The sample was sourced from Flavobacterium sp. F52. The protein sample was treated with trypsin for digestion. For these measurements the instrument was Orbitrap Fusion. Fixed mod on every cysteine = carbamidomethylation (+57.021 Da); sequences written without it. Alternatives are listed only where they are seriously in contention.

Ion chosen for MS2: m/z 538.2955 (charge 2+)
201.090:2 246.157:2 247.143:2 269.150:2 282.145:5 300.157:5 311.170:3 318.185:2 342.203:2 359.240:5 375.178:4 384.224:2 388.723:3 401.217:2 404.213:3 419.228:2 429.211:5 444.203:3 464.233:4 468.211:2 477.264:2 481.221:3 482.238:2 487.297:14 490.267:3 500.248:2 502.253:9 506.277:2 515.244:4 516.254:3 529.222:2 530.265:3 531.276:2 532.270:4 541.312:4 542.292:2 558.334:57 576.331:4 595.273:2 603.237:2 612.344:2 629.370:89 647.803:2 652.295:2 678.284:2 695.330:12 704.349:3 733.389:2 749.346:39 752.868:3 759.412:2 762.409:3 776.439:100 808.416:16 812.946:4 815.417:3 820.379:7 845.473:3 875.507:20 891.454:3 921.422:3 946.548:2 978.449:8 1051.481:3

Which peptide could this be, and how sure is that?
{"EAVFAAQLAR": "secure, 99%"}

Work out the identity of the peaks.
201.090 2 unknown
246.157 2 y2
247.143 2 internal VF
269.150 2 unknown
282.145 5 b3-H2O
300.157 5 b3
311.170 3 unknown
318.185 2 unknown
342.203 2 unknown
359.240 5 y3
375.178 4 unknown
384.224 2 internal AAQL
388.723 3 y7++
401.217 2 unknown
404.213 3 unknown
419.228 2 unknown
429.211 5 b4-H2O
444.203 3 unknown
464.233 4 unknown
468.211 2 unknown
477.264 2 unknown
481.221 3 unknown
482.238 2 unknown
487.297 14 y4
490.267 3 unknown
500.248 2 b5-H2O
502.253 9 unknown
506.277 2 unknown
515.244 4 unknown
516.254 3 unknown
529.222 2 unknown
530.265 3 unknown
531.276 2 unknown
532.270 4 unknown
541.312 4 y5-NH3
542.292 2 unknown
558.334 57 y5
576.331 4 unknown
595.273 2 unknown
603.237 2 unknown
612.344 2 y6-NH3
629.370 89 y6
647.803 2 unknown
652.295 2 unknown
678.284 2 unknown
695.330 12 unknown
704.349 3 unknown
733.389 2 unknown
749.346 39 unknown
752.868 3 unknown
759.412 2 y7-NH3
762.409 3 unknown
776.439 100 y7
808.416 16 unknown
812.946 4 unknown
815.417 3 unknown
820.379 7 unknown
845.473 3 unknown
875.507 20 y8
891.454 3 unknown
921.422 3 unknown
946.548 2 y9
978.449 8 unknown
1051.481 3 unknown